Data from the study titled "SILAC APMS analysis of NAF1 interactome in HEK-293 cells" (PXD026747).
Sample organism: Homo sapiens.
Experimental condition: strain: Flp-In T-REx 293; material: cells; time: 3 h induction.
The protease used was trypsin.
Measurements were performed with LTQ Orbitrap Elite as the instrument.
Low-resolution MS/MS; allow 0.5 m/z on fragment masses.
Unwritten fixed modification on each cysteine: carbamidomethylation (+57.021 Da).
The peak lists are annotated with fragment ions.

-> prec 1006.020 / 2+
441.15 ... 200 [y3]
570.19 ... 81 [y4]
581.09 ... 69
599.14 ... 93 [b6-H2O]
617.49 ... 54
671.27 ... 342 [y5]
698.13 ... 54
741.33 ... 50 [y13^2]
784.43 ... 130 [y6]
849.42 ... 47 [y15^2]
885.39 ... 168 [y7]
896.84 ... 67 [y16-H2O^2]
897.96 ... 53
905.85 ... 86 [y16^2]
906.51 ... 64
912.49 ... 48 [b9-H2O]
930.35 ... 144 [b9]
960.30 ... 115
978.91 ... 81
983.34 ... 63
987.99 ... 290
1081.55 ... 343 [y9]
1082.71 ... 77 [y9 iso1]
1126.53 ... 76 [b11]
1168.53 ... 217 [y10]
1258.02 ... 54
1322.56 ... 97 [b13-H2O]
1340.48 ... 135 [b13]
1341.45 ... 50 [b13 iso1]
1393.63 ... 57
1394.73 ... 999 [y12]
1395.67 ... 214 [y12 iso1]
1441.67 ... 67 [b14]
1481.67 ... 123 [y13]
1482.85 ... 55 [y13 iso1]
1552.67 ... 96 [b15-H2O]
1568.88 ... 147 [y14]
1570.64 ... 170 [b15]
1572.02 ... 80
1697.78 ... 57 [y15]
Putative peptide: TVIESSPESPVTITEPYR(+6.02)
Probability: 99%
PTMs: a heavy SILAC label on R18 | Calculated mass: 2010.0253 Da | Share of listed intensity explained: 81% | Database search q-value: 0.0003 | Source protein: Gem-associated protein 5 (GEMIN5, Q8TEQ6) | Protein positions: 616-633 | Residues the ladder does not order: T1-V2, P7-E8, P10-V11, P16-R18